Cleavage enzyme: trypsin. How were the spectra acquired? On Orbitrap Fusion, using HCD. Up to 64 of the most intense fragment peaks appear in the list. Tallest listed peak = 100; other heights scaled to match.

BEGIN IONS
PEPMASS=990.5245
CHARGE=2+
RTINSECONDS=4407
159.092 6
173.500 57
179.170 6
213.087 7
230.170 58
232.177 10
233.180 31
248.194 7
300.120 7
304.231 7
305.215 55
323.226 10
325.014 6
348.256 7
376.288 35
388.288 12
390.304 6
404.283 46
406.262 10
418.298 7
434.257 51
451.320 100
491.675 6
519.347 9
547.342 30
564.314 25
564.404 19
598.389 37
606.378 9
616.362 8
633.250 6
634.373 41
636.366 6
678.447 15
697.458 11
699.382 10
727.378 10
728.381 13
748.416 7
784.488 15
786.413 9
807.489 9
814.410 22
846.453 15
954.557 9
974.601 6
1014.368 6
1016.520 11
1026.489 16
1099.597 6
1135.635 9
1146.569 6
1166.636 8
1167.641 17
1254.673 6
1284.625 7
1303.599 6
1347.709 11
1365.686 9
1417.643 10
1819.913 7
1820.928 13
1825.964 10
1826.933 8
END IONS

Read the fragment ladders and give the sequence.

Precursor m/z 990.5245 at 2+ works out to 1979.034 Da neutral mass.

The y-ion series, read from the C-terminus, with a start of 19.018 (water plus a proton):
y1 451.320: +432.302 = K(+304.21)
y2 564.404: +113.084 = L/I
y3 678.447: +114.043 = N
y4 807.489: +129.042 = E
y5 954.557: +147.068 = F
y7 1166.636: +212.079 = possibly D + P
Step from the last y ion to MH+: 813.41 = residues not identified by this step

Starting from a proton (1.007), the b series reads from the N-terminus:
b1 404.283: +403.276 = V with the terminal +304.21
b2 564.314: +160.031 = C(+57.02)
b3 727.378: +163.064 = Y
b4 814.410: +87.032 = S
b6 1026.489: +212.079 = possibly D + P

Putting the steps together: (+304.21)-VC(+57.02)YS(212.079 Da)FENLK(+304.21). This is not a full sequence. Leu and Ile weigh the same, so both are written L.

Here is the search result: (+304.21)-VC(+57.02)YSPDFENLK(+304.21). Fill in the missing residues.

PD accounts for the 212.079 gap (calc. 212.080).
Calculated mass 1979.032 Da; observed 1979.034 Da.

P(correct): 0.99
Ions assigned: 451.320: y1; 305.215: intact tag; 404.283: b1; 376.288: a1; 564.314: b2; 814.410: b4; 564.404: y2; 1026.489: b6; 678.447: y3; 727.378: b3; 699.382: a3; 954.557: y5; 807.489: y4; 786.413: a4; 1166.636: y7; 300.120: internal-SPD